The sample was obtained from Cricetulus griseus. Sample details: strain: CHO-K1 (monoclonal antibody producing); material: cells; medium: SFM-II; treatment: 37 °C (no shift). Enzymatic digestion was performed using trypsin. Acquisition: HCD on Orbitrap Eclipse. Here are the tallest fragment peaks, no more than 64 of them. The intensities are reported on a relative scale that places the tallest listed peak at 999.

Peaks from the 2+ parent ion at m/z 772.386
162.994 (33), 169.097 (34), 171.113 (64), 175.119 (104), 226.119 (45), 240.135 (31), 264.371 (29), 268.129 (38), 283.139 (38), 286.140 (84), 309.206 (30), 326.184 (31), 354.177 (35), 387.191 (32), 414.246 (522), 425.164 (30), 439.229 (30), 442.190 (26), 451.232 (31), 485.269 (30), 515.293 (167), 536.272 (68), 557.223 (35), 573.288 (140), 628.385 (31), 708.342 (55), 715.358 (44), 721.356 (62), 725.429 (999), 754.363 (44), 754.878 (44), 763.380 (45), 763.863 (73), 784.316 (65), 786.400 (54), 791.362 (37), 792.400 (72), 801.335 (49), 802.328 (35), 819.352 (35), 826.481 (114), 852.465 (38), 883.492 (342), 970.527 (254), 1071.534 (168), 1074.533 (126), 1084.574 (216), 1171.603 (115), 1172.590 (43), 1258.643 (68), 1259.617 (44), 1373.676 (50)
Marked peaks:
- y1 +R, 175.12
- y4 +PAA, 414.25
- y5 +T, 515.29
- y6 +L, 628.39
- y7 +P, 725.43
- y8 +T, 826.48
- y9 +G, 883.49
- y10 +S, 970.53
- y11 +N, 1084.57
- y12 +S, 1171.60
- y13 +S, 1258.64
- y14 +D, 1373.68
- b2 +GL, 171.11
- b3 +D, 286.14
- b9, 819.35
- b3-H2O, 268.13
- b5-H2O, 442.19
- b6-NH3, 557.22
- b9-H2O, 801.34
- b9-NH3, 802.33
- prec-H2O++, 763.38
- int. PA, 169.10
- int. PAA, 240.14
Candidate: GLDSSNSGTPLTPAAR
Estimated probability: 99%
PTMs: none
Elemental formula: C63H106N20O25
Matched intensity: 69%
Cleavages seen: 12 of 15
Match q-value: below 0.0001